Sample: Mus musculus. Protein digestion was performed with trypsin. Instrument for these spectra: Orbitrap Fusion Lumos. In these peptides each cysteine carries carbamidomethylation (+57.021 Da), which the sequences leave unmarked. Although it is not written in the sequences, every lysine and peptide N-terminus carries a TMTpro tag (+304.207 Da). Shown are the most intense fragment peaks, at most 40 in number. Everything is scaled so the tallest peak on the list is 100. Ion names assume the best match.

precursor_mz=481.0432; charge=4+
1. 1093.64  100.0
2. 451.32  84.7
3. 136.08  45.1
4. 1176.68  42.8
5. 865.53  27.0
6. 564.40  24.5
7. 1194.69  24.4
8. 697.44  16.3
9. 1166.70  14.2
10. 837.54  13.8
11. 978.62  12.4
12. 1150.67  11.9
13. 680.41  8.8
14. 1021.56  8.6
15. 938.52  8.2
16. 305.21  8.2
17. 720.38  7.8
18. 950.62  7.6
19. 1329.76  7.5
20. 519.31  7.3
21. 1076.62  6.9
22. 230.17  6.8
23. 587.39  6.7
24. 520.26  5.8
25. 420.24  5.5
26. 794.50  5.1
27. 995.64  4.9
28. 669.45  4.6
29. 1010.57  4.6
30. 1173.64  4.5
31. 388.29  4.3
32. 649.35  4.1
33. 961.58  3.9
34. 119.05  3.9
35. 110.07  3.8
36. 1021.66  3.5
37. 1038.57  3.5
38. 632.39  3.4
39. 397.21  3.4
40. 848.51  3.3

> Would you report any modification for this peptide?
No, nothing to report.

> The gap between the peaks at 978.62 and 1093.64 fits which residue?
That is a gap of 115.02, so it matches aspartate (D) (residue mass 115.03).

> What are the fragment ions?
110.07 H immonium | 136.08 Y immonium | 305.21 intact tag | 397.21 internal-PALD | 451.32 y1 | 564.40 y2 | 669.45 a3 | 680.41 b3-NH3 | 697.44 b3 | 794.50 b4 | 837.54 a5 | 848.51 b5-NH3 | 865.53 b5 | 950.62 a6 | 978.62 b6 | 1076.62 b7-NH3 | 1093.64 b7 | 1166.70 a8 | 1176.68 b8-H2O | 1194.69 b8

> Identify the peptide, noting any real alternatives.
RVHPALDTYIK
Match confidence: firm

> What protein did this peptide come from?
Testis-expressed protein 264 homolog (Tex264, E9Q137), residues 150 to 160.

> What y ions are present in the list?
y1 and y2.